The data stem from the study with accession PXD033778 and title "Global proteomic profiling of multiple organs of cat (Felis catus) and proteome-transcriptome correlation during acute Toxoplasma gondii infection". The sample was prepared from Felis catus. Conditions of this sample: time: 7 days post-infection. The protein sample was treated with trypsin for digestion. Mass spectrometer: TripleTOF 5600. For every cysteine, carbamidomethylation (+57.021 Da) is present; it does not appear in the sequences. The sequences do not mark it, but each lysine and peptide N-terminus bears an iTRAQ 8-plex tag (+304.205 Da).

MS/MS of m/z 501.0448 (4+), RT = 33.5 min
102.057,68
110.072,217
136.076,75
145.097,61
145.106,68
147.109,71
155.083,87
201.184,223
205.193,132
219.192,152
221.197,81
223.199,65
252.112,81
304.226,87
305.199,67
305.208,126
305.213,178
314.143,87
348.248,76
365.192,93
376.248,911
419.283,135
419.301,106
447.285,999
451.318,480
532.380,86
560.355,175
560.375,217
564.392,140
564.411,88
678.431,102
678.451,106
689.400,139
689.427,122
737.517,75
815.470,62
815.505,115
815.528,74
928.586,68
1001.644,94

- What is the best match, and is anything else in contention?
  AALEAQNALHNIK (99%)

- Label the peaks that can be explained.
  447.29: b2, 376.25: b1, 451.32: y1, 560.38: b3, 110.07: Imm-H, 305.21: cleaved tag, 689.40: b4, 815.51: y4, 678.45: y3, 365.19: LHN internal, 564.41: y2, 314.14: AQN internal, 532.38: a3, 348.25: a1, 928.59: y5